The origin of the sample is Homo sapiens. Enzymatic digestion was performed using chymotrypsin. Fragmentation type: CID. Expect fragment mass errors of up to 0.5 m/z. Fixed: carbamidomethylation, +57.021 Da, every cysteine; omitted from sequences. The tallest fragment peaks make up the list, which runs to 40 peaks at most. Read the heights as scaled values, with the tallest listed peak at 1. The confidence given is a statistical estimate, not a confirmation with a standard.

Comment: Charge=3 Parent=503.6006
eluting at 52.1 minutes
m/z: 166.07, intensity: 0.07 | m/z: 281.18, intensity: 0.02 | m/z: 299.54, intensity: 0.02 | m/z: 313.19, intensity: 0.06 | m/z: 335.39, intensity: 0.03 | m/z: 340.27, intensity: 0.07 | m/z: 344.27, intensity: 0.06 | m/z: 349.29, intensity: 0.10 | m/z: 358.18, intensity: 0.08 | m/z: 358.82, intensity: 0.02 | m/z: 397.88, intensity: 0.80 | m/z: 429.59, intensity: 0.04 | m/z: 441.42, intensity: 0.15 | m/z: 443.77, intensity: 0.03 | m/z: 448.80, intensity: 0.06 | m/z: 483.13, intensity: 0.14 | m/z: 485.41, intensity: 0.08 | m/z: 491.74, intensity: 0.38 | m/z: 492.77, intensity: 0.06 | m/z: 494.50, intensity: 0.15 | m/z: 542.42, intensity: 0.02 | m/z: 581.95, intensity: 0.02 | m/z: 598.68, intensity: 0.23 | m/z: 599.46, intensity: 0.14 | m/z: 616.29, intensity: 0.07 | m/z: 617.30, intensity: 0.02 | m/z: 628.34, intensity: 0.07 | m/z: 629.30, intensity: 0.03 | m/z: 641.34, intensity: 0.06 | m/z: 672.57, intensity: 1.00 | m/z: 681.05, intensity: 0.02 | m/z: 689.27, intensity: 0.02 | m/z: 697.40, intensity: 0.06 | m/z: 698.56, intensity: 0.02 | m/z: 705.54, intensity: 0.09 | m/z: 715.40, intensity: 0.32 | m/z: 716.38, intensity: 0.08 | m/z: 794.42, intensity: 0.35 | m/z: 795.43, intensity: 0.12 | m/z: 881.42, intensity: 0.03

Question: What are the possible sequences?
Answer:
1) VPRSSTSPDRIFF - 99%

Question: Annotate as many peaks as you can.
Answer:
166.07 → y(1)
313.19 → y(2)
794.42 → y(6)
397.88 → y(6)(2+)
881.42 → y(7)
441.42 → y(7)(2+)
491.74 → y(8)(2+)
705.54 → y(12)(2+)
628.34 → b(6)
715.40 → b(7)
358.18 → b(7)(2+)
542.42 → b(10)(2+)
598.68 → b(11)(2+)
672.57 → b(12)(2+)
349.29 → y(5)(2+) or b(7)-H2O(2+)
483.13 → y(8)-H2O(2+) or y(8)-NH3(2+)
629.30 → b(6)+i
716.38 → b(7)+i
795.43 → y(6)+i